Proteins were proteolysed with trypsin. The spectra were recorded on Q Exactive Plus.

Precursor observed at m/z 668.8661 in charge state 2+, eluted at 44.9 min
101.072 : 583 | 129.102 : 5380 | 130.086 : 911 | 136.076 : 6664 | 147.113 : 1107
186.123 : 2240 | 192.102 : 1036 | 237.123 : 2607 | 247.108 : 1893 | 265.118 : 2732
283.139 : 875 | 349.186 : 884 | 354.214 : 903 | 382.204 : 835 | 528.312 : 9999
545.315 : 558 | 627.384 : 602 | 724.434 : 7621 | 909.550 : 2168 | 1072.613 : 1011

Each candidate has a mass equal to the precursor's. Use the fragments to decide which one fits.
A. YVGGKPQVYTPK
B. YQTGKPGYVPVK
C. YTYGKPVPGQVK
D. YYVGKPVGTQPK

C: YTYGKPVPGQVK.

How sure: high
Peak identities: 101.07 is imm. Q; 129.10 is y1-18; 130.09 is y1-17; 136.08 is imm. Y; 147.11 is y1; 186.12 is int(GK); 237.12 is a2; 247.11 is b2-18; 265.12 is b2; 283.14 is int(PGQ); 349.19 is int(YGK); 528.31 is y5; 627.38 is y6; 724.43 is y7; 909.55 is y9; 1072.61 is y10